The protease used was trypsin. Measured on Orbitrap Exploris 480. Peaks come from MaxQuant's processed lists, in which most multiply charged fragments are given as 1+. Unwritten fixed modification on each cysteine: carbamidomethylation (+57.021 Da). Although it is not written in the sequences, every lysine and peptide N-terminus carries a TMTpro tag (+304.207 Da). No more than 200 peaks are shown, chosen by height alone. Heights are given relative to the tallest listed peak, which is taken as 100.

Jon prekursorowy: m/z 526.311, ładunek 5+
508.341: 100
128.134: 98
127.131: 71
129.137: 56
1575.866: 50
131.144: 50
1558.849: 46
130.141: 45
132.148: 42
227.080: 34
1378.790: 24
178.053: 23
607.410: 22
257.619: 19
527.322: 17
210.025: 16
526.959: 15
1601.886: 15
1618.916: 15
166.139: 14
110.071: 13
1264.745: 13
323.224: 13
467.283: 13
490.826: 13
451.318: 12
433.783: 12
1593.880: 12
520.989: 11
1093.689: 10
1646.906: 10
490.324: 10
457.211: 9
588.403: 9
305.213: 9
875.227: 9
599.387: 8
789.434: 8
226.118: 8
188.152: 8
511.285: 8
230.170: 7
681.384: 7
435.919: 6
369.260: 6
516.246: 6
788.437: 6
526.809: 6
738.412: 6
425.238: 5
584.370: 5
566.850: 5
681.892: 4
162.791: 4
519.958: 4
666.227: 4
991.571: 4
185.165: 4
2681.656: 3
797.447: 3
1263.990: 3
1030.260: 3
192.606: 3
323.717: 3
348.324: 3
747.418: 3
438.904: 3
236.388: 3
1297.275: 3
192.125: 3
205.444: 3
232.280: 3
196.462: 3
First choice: KELNGNGGNTAAATLVGK - confident, 99%
Modified residues: only the fixed ones | Chemical formula: C95[13C]21H198N26[15N]6O35 | Intensity explained: 60% | Cleavages seen: 10 of 17 | Observed mass: 2626.519 Da
Labelled peaks: reporter 127.131; reporter 128.134; reporter 129.137; reporter 130.141; reporter 131.144; reporter 132.148; intact tag 305.213; b1++ 369.260; b2++ 433.783; y1 451.318; b3++ 490.324; y2 508.341; b5-H2O++ 566.850; y3 607.410; b8-NH3++ 681.384; b9-NH3++ 738.412; b10-H2O++ 788.437; b10++ 797.447; b4 1093.689; b6 1264.745; b8 1378.790; b10-H2O 1575.866; b10 1593.880; b11-H2O 1646.906